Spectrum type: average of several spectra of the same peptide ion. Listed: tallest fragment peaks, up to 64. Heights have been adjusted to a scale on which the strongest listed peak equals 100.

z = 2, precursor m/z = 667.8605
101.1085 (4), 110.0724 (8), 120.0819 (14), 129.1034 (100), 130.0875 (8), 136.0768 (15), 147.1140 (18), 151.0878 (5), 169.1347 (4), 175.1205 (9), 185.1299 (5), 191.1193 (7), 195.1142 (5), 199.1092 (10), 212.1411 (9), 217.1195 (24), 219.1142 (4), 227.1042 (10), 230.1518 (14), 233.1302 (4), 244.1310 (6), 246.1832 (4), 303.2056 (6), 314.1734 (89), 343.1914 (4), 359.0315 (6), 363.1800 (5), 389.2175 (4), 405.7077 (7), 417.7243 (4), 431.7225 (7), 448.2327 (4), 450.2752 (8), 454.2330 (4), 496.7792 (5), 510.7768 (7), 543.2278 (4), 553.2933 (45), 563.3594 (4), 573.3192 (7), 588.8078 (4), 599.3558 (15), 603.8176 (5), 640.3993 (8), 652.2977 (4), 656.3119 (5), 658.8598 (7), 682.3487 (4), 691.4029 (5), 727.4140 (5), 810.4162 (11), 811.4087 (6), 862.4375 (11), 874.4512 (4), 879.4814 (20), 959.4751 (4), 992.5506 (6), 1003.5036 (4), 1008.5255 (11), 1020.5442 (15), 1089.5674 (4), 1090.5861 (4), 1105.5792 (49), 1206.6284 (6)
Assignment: KTPEGMQIFGVK [confident]
Mods: none
Formula: C60H99N15O17S
Bonds covered: 9 of 11
Stretches of unproven order: G5-Q7
Explained peaks: 129.1034 (y1-H2O); 1105.5792 (y10); 553.2933 (y10^2); 879.4814 (y8); 147.1140 (y1); 230.1518 (b2); 120.0819 (immonium F); 1008.5255 (y9); 212.1411 (b2-H2O); 130.0875 (y1-NH3); 450.2752 (y4); 658.8598 (parent-H2O^2); 1206.6284 (y11); 303.2056 (y3); 603.8176 (y11^2); 656.3119 (internal PEGMQI); 563.3594 (y5); 543.2278 (internal PEGMQ); 101.1085 (a1); 389.2175 (internal QIF); 246.1832 (y2)

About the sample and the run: The sample was taken from Escherichia coli. The method of fragmentation was HCD.